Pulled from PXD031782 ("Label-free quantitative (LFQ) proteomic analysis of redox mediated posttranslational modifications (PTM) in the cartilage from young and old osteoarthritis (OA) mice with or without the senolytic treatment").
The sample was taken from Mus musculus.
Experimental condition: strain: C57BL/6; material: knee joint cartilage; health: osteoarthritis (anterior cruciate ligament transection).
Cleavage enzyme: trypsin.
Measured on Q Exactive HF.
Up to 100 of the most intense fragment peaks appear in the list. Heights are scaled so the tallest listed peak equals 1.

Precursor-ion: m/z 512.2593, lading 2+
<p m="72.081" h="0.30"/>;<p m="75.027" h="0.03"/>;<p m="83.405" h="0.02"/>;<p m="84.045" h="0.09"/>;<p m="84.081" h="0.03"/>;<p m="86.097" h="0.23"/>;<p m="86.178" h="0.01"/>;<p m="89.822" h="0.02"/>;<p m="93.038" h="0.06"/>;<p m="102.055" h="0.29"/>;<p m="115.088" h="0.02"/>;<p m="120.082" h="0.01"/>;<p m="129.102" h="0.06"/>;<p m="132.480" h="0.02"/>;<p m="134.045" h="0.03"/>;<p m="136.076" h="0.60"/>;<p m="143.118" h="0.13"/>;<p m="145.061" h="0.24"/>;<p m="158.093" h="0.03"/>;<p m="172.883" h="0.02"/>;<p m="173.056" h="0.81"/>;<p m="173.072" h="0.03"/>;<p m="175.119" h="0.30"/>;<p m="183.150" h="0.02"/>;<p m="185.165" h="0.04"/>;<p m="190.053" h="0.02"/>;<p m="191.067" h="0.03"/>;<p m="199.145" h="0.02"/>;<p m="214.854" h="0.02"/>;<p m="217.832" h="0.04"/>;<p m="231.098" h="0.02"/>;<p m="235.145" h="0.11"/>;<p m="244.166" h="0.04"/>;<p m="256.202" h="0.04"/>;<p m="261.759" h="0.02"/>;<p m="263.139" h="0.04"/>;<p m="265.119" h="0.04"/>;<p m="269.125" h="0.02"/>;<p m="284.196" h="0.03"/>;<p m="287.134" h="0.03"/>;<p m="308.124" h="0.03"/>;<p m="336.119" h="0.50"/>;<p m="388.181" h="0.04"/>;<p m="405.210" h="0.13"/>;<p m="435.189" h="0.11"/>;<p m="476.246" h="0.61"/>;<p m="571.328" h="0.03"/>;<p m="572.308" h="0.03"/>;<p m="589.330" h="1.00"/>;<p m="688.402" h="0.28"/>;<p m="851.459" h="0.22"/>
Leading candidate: [+43.0058]-EYVIATER
ID confidence: 0.90
PTMs: carbamylation on the N-terminus; Error: +0.8 ppm; Bond coverage: 6 of 7; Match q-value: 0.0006; From protein: Lactotransferrin (Ltf, P08071); Residues: 682-689; Protein's organism: Mus musculus; Measured neutral mass: 1022.504 Da; Stretches of unproven order: T6-E7
Peak annotations: {"72.081": "immonium V", "84.045": "immonium E-H2O", "86.097": "immonium L/I", "102.055": "immonium E", "136.076": "immonium Y", "145.061": "a1+", "158.093": "y1-NH3+", "173.056": "b1+", "175.119": "y1+", "231.098": "int TE", "235.145": "int YV-CO", "263.139": "int YV", "284.196": "int VIA", "287.134": "y2-NH3+", "308.124": "a2+", "336.119": "b2+", "388.181": "y3-NH3+", "405.210": "y3+", "435.189": "b3+", "476.246": "y4+", "572.308": "y5-NH3+", "589.330": "y5+", "688.402": "y6+", "851.459": "y7+"}